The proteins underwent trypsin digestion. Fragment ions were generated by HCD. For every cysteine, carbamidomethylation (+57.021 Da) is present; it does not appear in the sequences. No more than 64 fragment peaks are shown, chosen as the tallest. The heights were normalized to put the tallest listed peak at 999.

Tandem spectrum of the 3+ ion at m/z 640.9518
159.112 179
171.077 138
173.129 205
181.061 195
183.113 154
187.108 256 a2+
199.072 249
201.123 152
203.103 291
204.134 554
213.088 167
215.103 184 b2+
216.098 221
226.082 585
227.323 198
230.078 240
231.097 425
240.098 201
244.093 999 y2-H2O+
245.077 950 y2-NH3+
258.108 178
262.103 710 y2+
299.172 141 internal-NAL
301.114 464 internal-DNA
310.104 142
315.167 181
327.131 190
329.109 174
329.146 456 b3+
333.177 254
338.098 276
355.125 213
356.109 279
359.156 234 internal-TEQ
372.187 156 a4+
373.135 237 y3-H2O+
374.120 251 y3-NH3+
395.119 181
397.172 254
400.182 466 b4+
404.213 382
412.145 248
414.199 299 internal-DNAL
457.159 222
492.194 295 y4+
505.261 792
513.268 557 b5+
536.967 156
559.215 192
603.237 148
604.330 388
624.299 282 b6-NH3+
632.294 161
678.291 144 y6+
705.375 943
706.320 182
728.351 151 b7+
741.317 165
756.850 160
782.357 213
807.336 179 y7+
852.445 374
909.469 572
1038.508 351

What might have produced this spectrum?
VDNALQSGNSQESVTEQD
Chance of being right: 0.99

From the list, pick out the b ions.
b2, b3, b4, b5 and b7.